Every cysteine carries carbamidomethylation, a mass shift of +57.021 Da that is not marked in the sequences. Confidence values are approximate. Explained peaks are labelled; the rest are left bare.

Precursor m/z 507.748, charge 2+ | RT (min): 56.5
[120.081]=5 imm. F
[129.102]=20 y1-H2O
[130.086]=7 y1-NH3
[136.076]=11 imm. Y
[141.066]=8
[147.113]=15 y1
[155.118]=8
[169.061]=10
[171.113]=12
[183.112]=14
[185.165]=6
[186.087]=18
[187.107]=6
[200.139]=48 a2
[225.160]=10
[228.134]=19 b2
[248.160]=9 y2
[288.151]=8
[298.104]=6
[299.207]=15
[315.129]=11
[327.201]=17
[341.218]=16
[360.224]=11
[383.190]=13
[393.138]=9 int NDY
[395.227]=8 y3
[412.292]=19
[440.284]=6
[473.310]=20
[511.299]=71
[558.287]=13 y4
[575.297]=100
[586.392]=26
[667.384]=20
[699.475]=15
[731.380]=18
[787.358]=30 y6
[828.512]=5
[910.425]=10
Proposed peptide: NLNDYFTK
Match probability: 99%
Mods: none
Molecular formula: C46H67N11O15
Theoretical neutral mass: 1013.4818 Da
Matched intensity: 28%
Bonds covered: 5 of 7
Source protein: Dynein, axonemal, heavy chain 3, isoform D (Dnah3, Q9VZ77)
Species: Drosophila melanogaster
Observed mass: 1013.481 Da
Stretches of unproven order: N1-L2, N3-D4

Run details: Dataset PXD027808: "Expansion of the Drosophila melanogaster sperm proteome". organism=Drosophila melanogaster. Sample details: strain: w1118; material: sperm from seminal vesicles; time: 7 days old; medium: cornmeal medium. Digestion enzyme: trypsin. Instrument | Q Exactive.